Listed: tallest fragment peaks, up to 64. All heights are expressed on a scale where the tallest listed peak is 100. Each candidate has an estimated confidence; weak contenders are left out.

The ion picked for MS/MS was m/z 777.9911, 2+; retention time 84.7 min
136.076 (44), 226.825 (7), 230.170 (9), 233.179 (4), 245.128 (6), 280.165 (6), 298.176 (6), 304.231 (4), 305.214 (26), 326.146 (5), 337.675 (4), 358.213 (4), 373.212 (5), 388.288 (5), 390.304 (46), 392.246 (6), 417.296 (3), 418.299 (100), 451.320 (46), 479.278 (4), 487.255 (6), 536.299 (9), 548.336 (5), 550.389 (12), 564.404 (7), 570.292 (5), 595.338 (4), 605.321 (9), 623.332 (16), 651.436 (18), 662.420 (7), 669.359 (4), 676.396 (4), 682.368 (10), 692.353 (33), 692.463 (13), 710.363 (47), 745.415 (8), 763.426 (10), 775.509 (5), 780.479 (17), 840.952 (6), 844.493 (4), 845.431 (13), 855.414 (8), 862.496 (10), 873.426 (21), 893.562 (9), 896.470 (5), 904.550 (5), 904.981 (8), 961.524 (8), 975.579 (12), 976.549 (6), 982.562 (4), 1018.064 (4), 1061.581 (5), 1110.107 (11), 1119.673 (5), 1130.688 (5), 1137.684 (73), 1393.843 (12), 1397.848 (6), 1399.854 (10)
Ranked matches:
1. (tmtpro)-IPFIETVK(tmtpro) - near certain, 99%
Mods: a TMTpro tag on the N-terminus and a TMTpro tag on K8
Chemical formula: C62[13C]14H125N11[15N]4O18
Cleavages seen: 6 of 7
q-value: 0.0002
Measured neutral mass: 1553.968 Da
Peak annotations: 245.13: PF internal | 305.21: intact tag | 358.21: PFI internal | 390.30: a1+ | 418.30: b1+ | 451.32: y1+ | 487.26: PFIE internal | 550.39: y2+ | 651.44: y3+ | 662.42: b3+ | 775.51: b4+ | 780.48: y4+ | 893.56: y5+ | 904.55: b5+ | 1119.67: y7-H2O+ | 1137.68: y7+

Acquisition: The protein sample was treated with trypsin for digestion. Instrument | Orbitrap Fusion Lumos.